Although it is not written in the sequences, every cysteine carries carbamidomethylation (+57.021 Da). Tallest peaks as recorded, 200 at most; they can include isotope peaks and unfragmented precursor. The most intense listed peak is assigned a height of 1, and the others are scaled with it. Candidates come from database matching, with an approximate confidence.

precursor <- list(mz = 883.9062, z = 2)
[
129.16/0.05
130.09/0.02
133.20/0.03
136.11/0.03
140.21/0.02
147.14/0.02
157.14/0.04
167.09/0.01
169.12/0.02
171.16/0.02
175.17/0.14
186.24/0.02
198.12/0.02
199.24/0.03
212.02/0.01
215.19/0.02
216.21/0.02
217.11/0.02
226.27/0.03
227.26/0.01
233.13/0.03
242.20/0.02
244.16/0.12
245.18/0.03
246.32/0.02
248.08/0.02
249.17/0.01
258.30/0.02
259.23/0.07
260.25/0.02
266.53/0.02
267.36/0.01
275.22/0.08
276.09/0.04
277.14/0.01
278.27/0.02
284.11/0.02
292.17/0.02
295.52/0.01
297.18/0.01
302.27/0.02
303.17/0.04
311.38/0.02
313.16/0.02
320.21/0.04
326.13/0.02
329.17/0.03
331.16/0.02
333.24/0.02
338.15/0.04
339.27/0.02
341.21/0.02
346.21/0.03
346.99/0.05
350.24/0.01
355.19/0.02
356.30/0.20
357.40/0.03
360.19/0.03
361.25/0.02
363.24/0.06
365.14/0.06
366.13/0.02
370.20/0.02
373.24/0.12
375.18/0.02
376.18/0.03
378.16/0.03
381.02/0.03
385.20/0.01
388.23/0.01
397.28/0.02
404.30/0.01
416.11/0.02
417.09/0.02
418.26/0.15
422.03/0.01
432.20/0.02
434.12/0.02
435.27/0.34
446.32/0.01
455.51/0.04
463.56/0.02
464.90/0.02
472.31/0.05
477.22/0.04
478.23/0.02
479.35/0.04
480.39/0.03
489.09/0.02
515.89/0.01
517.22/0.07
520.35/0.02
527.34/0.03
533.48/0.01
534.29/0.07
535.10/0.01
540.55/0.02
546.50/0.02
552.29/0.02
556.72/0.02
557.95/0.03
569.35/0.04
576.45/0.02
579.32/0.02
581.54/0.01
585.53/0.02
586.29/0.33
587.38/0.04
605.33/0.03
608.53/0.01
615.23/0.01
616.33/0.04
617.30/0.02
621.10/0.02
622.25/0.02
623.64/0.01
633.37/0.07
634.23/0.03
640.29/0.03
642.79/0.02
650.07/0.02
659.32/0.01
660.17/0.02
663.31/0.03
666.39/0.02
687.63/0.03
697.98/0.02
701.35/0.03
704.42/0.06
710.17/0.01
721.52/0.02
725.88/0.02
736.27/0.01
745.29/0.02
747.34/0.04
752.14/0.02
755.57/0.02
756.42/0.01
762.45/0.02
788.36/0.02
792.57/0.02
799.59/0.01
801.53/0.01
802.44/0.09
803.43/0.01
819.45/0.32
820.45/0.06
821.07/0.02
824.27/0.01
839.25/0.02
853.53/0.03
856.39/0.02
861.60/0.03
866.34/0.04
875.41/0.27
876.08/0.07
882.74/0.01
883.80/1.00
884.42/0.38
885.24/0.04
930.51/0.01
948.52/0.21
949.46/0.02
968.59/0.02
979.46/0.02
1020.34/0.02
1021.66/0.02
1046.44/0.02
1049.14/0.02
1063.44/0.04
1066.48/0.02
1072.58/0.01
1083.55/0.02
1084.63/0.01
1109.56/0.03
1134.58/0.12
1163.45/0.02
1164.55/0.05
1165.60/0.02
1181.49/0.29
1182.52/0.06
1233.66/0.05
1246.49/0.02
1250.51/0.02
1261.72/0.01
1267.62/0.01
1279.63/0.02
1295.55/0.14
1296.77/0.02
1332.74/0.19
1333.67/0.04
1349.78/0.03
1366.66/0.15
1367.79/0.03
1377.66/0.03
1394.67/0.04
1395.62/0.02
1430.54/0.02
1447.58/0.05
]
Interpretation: RYDVVADCSDNVPTR
Assignment confidence: almost certain
Competing matches: none found
Molecular formula: C72H115N23O27S | Error: -4.2 ppm | Share of listed intensity explained: 42% | Backbone bonds with an ion: 12 of 14 | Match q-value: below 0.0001 | Protein: Adenylyltransferase and sulfurtransferase MOCS3 (MOCS3, O95396) | Location: 172-186 | Precursor neutral mass: 1765.798 Da
Explained peaks: 435.27 [b3] | 586.29 [y5] | 819.45 [b7] | 1181.49 [b10] | 948.52 [y8] | 1332.74 [y12] | 418.26 [b3-NH3] | 1295.55 [b11] | 175.17 [y1] | 373.24 [y3] | 1134.58 [y10] | 802.44 [b7-NH3] | 534.29 [b4] | 633.37 [b5] | 259.23 [y2-NH3] | 517.22 [b4-NH3] | 704.42 [b6] | 1182.52 [b10 13C] | 820.45 [b7 13C] | 1233.66 [y11] | 472.31 [y4] | 129.16 [a1] | 1164.55 [b10-NH3] | 1447.58 [y13] | 320.21 [b2] | 1063.44 [y9] | 303.17 [b2-NH3] | 616.33 [b5-NH3] | 1394.67 [b12] | 569.35 [y5-NH3] | 1333.67 [y12 13C] | 587.38 [y5 13C] | 157.14 [y1-H2O] | 1377.66 [b12-NH3] | 136.11 [immonium Y] | 701.35 [y6] | 605.33 [a5] | 634.23 [b5 13C] | 1046.44 [y9-NH3] | 949.46 [y8 13C] | 302.27 [b2-H2O] | 1165.60 [b10-NH3 13C] | 1395.62 [b12 13C] | 617.30 [b5-NH3 13C] | 979.46 [b8] | 292.17 [a2] | 1066.48 [b9] | 801.53 [b7-H2O] | 803.43 [b7-NH3 13C] | 535.10 [b4 13C]

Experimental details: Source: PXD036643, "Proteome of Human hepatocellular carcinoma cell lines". Material from Homo sapiens was analysed. The sample: run type: fraction series; strain: HCCLM3; material: cultured cells; health: hepatocellular carcinoma; medium: DMEM with 10% fetal bovine serum; extract: whole-cell lysate tryptic peptides, high-pH reversed-phase fractionated; fraction: 2. Cleaved with trypsin. Tandem mass spectra were obtained on Q Exactive HF by means of HCD fragmentation. Low-resolution MS/MS; allow 0.5 m/z on fragment masses.